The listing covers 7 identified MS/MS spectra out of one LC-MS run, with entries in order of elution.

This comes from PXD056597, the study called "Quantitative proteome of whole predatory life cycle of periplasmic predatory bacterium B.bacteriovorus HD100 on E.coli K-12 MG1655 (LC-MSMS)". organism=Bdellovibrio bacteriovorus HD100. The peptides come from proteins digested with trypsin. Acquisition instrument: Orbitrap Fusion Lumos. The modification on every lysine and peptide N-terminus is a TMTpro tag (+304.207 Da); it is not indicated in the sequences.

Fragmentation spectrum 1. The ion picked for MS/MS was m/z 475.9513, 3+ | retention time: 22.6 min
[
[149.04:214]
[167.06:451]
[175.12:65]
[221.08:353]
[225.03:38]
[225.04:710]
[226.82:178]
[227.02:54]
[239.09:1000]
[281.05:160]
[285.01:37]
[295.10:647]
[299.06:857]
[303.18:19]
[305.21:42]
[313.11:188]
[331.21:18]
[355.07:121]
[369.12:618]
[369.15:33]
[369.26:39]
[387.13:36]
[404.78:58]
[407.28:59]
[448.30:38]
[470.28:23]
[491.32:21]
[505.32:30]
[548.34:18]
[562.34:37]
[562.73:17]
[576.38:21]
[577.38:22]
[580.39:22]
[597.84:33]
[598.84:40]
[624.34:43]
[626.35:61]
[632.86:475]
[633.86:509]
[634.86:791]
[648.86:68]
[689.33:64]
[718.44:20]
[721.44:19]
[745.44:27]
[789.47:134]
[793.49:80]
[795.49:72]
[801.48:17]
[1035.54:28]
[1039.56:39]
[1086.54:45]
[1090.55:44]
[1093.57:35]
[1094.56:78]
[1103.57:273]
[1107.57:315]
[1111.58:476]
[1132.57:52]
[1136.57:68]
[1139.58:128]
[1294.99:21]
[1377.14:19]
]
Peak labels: {"175.12": "y1", "303.18": "y2", "689.33": "y6", "369.26": "b1 2+", "404.78": "b2 2+", "448.30": "b3 2+", "505.32": "b4 2+", "562.34": "b5 2+", "470.28": "parent-NH3 3+", "305.21": "tag ion"}
Peptide: KASNNQR
Estimated probability: 90%
Mass error: -1.7 ppm; Protein's organism: Bdellovibrio bacteriovorus; Neutral mass: 1424.832 Da; Residues whose order the peaks leave open: none

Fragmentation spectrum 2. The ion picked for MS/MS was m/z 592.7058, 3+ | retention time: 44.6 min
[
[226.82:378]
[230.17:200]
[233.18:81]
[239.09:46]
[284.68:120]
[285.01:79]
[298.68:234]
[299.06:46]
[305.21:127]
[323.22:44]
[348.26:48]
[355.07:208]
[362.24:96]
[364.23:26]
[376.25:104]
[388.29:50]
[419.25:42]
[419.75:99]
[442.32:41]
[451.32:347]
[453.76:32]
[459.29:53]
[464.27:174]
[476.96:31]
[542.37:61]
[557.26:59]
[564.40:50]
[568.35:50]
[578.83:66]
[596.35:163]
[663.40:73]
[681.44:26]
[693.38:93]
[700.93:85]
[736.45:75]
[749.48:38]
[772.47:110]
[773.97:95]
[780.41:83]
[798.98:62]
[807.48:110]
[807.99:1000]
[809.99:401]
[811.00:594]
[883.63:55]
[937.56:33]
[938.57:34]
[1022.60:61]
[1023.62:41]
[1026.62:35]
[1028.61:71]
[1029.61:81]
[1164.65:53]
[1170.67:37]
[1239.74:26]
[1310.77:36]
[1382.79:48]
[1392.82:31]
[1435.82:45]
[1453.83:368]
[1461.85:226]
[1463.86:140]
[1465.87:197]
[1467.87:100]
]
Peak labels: {"451.32": "y1", "883.63": "y2", "442.32": "y2 2+", "542.37": "y4 2+", "700.93": "y7 2+", "376.25": "b1", "693.38": "b4", "780.41": "b5", "663.40": "b7 2+", "348.26": "a1", "305.21": "tag ion"}
Peptide: ASTESIKK
Estimated probability: 90%
Mass error: -1.0 ppm; Protein's organism: Bdellovibrio bacteriovorus; Neutral mass: 1775.096 Da; Residues whose order the peaks leave open: S2-E4

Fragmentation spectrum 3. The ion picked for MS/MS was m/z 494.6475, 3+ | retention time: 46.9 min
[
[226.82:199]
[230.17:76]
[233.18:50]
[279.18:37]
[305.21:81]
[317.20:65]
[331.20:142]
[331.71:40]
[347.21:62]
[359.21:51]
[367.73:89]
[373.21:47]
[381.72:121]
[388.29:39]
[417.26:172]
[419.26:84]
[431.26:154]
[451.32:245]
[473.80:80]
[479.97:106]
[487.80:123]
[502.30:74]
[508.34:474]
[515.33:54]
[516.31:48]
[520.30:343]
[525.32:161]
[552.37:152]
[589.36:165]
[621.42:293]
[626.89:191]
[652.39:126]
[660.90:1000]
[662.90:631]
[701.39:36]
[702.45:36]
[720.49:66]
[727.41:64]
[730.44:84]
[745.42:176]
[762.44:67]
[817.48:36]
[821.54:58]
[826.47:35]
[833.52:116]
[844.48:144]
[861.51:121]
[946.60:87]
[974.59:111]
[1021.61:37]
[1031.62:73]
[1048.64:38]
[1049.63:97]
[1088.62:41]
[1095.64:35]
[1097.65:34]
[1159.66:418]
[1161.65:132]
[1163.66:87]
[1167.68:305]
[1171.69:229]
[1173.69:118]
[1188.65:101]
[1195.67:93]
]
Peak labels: {"451.32": "y1", "508.34": "y2", "621.42": "y3", "720.49": "y4", "821.54": "y5", "1021.61": "y7", "331.20": "b3 2+", "762.44": "b4", "381.72": "b4 2+", "861.51": "b5", "431.26": "b5 2+", "974.59": "b6", "487.80": "b6 2+", "1031.62": "b7", "516.31": "b7 2+", "515.33": "b2-NH3", "745.42": "b4-NH3", "373.21": "b4-NH3 2+", "844.48": "b5-NH3", "833.52": "a5", "946.60": "a6", "305.21": "tag ion"}
Peptide: RAETVLGK
Estimated probability: 99%
Mass error: -1.1 ppm; Protein's organism: Bdellovibrio bacteriovorus; Neutral mass: 1480.921 Da; Residues whose order the peaks leave open: A2-E3

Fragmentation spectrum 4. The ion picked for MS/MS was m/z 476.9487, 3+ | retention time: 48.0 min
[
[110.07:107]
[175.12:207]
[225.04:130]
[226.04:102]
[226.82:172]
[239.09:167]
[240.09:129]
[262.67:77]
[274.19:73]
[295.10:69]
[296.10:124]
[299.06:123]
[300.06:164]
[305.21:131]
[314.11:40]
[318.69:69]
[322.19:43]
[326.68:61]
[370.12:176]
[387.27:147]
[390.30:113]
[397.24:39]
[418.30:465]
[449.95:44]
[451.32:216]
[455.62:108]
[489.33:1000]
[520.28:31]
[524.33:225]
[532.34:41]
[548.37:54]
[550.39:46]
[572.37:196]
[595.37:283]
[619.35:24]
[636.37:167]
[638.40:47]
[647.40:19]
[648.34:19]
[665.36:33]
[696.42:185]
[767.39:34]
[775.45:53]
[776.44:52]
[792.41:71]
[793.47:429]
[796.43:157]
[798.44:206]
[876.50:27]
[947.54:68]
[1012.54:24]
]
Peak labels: {"175.12": "y1", "274.19": "y2", "387.27": "y3", "524.33": "y4", "262.67": "y4 2+", "595.37": "y5", "696.42": "y6", "793.47": "y7", "397.24": "y7 2+", "418.30": "b1", "489.33": "b2", "636.37": "b3", "775.45": "y7-H2O", "776.44": "y7-NH3", "876.50": "y8-CH4SO", "947.54": "y9-CH4SO", "572.37": "b3-CH4SO", "390.30": "a1", "455.62": "parent-CH4SO 3+", "322.19": "internal-AHL", "520.28": "internal-PTAHL", "619.35": "internal-PTAHLV", "110.07": "Imm-H", "305.21": "tag ion"}
Peptide: IAM(+15.99)PTAHLVR
Estimated probability: 99%
Mass error: -0.1 ppm; Protein's organism: Bdellovibrio bacteriovorus; Neutral mass: 1427.824 Da; Residues whose order the peaks leave open: none

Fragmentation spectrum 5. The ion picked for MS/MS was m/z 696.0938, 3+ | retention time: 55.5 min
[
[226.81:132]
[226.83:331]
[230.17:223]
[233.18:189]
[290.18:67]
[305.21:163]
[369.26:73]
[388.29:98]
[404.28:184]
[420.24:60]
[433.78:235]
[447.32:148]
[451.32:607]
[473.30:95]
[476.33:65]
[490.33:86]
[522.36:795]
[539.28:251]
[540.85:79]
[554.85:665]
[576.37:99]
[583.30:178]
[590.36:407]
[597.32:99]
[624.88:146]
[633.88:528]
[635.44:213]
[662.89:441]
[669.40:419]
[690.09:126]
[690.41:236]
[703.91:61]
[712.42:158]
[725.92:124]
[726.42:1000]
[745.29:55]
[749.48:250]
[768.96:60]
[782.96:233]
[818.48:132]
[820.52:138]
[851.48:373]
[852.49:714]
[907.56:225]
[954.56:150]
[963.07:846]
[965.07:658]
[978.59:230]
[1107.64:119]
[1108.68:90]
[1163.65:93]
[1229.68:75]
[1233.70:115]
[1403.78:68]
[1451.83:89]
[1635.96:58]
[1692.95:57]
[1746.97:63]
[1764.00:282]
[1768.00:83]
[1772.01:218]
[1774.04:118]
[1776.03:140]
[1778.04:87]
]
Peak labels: {"451.32": "y1", "522.36": "y2", "635.44": "y3", "749.48": "y4", "820.52": "y5", "907.56": "y6", "978.59": "y7", "1107.64": "y8", "369.26": "b1 2+", "433.78": "b2 2+", "490.33": "b3 2+", "1108.68": "b4", "554.85": "b4 2+", "590.36": "b5 2+", "633.88": "b6 2+", "669.40": "b7 2+", "1451.83": "b8", "726.42": "b8 2+", "782.96": "b9 2+", "1635.96": "b10", "818.48": "b10 2+", "624.88": "b6-H2O 2+", "690.09": "parent-H2O 3+", "690.41": "parent-NH3 3+", "305.21": "tag ion"}
Peptide: KELEASANIAK
Estimated probability: 99%
Mass error: -0.9 ppm; Protein's organism: Bdellovibrio bacteriovorus; Neutral mass: 2085.260 Da; Residues whose order the peaks leave open: none

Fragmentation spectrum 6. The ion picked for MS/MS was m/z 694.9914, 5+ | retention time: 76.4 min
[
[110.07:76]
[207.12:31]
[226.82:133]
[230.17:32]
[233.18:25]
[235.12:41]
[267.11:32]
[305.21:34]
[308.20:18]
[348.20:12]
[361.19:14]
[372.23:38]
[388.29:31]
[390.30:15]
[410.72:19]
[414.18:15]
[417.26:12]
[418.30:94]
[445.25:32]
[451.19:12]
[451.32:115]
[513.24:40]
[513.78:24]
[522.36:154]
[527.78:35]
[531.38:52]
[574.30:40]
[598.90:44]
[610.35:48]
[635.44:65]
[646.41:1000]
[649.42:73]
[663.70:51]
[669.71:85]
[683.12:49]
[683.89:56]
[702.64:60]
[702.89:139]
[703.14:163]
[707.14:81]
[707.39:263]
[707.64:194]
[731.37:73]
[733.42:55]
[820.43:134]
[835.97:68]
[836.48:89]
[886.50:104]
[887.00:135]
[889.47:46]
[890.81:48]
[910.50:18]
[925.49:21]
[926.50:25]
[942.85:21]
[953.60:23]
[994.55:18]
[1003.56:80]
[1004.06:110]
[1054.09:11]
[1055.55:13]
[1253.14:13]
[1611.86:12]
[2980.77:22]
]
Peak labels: {"451.32": "y1", "522.36": "y2", "635.44": "y3", "598.90": "y5 2+", "649.42": "y6 2+", "835.97": "y9 2+", "886.50": "y10 2+", "1003.56": "y12 2+", "418.30": "b1", "531.38": "b2", "646.41": "b3", "953.60": "b6", "610.35": "b8 2+", "683.89": "b9 2+", "733.42": "b10 2+", "994.55": "y12-H2O 2+", "390.30": "a1", "207.12": "internal-PH-CO", "235.12": "internal-PH", "267.11": "internal-HE", "308.20": "internal-PPL", "348.20": "internal-PLH", "414.18": "internal-HEF", "445.25": "internal-PPLH", "513.24": "internal-HEFV", "574.30": "internal-PPLHE", "110.07": "Imm-H", "305.21": "tag ion", "836.48": "y9 2+ isotope", "887.00": "y10 2+ isotope", "1004.06": "y12 2+ isotope"}
Peptide: LLDPPLHEFVPHTDEETKELAK
Estimated probability: 99%
Mass error: -2.1 ppm; Protein's organism: Bdellovibrio bacteriovorus; Neutral mass: 3469.921 Da; Residues whose order the peaks leave open: P4-L6, H7-E8, P11-H12, D14-E16, K18-E19

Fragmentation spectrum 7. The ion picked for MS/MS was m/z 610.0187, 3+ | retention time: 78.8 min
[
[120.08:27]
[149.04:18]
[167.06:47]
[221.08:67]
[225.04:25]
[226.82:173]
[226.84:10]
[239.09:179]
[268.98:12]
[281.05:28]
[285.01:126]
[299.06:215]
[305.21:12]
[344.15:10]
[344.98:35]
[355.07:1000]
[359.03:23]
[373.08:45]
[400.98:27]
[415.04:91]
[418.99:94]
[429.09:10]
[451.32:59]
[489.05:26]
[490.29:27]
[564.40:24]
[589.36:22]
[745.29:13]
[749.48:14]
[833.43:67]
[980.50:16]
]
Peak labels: {"451.32": "y1", "564.40": "y2", "749.48": "y4", "490.29": "b2", "589.36": "b3", "833.43": "b5", "980.50": "b6", "120.08": "Imm-F", "305.21": "tag ion"}
Peptide: GQVEDFVNAIK
Estimated probability: 90%
Mass error: -2.4 ppm; Protein's organism: Bdellovibrio bacteriovorus; Neutral mass: 1827.034 Da; Residues whose order the peaks leave open: G1-Q2, E4-D5, N8-A9